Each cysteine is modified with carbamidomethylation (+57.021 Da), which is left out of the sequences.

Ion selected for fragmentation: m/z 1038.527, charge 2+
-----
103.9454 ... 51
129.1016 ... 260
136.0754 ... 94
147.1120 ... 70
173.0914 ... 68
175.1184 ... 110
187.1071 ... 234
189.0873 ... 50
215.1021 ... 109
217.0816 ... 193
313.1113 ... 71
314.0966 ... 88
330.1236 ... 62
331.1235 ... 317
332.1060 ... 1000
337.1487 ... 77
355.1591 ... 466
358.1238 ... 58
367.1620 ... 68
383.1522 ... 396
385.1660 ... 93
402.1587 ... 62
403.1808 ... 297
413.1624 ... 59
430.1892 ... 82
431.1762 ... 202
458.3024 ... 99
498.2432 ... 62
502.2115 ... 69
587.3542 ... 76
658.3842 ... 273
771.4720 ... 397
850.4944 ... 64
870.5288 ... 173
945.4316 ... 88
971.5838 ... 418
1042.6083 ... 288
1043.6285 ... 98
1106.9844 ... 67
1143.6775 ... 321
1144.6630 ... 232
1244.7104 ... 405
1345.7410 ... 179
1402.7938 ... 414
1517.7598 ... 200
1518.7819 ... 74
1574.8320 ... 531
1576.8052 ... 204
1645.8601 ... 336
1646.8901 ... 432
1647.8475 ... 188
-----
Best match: TDDVAGDGTTTATVLAQ[+0.9840]ALVR, 0.98
Modifications: deamidation on Q17
Explained intensity: 63%
Neutral mass: 2075.039 Da
Stretches of unproven order: T1-D2, G6-D7, G8-T9, A18-V20
Fragment ions: y1 = 175.1184 | y4 = 458.3024 | y5 = 587.3542 | y6 = 658.3842 | y7 = 771.4720 | y8 = 870.5288 | y9 = 971.5838 | y10 = 1042.6083 | y11 = 1143.6775 | y12 = 1244.7104 | y14 = 1402.7938 | y16 = 1574.8320 | y17 = 1645.8601 | b2 = 217.0816 | b3 = 332.1060 | b4 = 431.1762 | b5 = 502.2115 | b3-H2O = 314.0966 | b4-H2O = 413.1624 | a2 = 189.0873 | a4 = 403.1808 | int. TA = 173.0914 | int. DV-CO = 187.1071 | int. DV = 215.1021 | int. GDGT = 331.1235

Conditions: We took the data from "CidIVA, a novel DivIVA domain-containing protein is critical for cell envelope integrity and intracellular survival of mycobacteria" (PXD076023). The sample: organism: Mycobacterium smegmatis; material: cell lysate immunoprecipitate; treatment: anti-FLAG pull-down; time: 12 h growth. Proteolysis was carried out with trypsin. Instrument: orbitrap; fragmentation: HCD.